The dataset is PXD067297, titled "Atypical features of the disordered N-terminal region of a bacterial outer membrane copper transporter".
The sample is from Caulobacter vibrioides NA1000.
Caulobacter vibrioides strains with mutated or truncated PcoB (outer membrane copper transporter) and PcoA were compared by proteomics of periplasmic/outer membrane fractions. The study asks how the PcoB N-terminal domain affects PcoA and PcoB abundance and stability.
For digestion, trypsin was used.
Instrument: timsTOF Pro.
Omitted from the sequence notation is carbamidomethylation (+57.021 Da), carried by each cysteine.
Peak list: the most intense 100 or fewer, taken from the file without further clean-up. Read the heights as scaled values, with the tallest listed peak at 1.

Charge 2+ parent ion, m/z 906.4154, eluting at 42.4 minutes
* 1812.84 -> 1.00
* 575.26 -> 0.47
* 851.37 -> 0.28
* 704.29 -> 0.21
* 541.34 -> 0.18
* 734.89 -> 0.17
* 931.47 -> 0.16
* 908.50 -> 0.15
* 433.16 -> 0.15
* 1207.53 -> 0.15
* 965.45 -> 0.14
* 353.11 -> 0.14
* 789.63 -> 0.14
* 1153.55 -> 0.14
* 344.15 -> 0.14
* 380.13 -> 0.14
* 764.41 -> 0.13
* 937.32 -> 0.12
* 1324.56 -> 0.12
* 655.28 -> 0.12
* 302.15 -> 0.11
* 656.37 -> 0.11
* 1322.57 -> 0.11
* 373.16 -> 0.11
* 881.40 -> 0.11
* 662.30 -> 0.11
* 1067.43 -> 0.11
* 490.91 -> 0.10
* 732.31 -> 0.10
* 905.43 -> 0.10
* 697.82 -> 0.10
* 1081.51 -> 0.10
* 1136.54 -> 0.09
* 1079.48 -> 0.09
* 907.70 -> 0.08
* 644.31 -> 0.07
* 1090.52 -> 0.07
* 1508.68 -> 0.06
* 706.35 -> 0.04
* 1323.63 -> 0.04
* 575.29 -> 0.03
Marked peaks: 575.26 is y5, 851.37 is y7 +FE, 1079.48 is y9 +DL, 1207.53 is y10 +Q, 1322.57 is y11 +D, 302.15 is b3-H2O, 1090.52 is b10-H2O
Possible peptides: {"FATVADQDLFEPGDMR": "good"}
PTMs: none; Elemental formula: C79H118N20O27S; Precursor mass error: -1.8 ppm; Bond coverage: 5 of 15; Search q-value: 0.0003; Observed mass: 1810.816 Da; Order not fixed by the main ion series: F1-A5, D8-L9, F10-E11, P12-R16